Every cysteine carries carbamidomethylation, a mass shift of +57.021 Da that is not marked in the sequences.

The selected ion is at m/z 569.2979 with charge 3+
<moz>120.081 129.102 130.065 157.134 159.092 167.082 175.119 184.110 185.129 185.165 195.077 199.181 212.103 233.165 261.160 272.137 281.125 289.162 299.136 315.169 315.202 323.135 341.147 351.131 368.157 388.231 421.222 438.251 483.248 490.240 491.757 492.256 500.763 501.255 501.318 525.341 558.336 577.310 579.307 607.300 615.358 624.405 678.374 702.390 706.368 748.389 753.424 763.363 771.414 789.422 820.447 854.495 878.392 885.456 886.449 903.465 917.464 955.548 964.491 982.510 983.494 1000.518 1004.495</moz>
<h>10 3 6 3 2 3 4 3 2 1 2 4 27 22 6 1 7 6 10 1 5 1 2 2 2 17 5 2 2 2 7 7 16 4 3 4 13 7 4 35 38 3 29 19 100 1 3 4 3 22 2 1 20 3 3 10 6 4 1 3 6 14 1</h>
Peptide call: RTYWVPNSSGGLVNR
Probability: 0.99
Alternative assignments: none found
PTMs: none
Calculated mass: 1704.8696 Da
Protein: ATP-binding cassette sub-family C member 11 (ABCC11, Q96J66)
Location: 5-19
Protein's organism: Homo sapiens
Observed mass: 1704.872 Da
Residues whose order the peaks leave open: R1-Y3
Fragment assignments: 159.092 -> W immonium | 175.119 -> y1 | 184.110 -> int(PN-28) | 212.103 -> int(PN) | 272.137 -> y2-17 | 281.125 -> int(PNS-18) | 289.162 -> y2 | 299.136 -> int(PNS) | 315.169 -> int(SGGL) | 388.231 -> y3 | 421.222 -> b3 | 491.757 -> y10-18^2 | 492.256 -> y10-18^2+i | 500.763 -> y10^2 | 501.318 -> y4 | 558.336 -> y5 | 579.307 -> a4 | 607.300 -> b4 | 615.358 -> y6 | 678.374 -> a5 | 702.390 -> y7 | 706.368 -> b5 | 771.414 -> y8-18 | 789.422 -> y8 | 885.456 -> y9-18 | 903.465 -> y9 | 917.464 -> b7 | 982.510 -> y10-18 | 983.494 -> y10-17 | 1000.518 -> y10 | 1004.495 -> b8

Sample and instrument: Species: Homo sapiens. Digestion: trypsin. Ion dissociation was performed by HCD.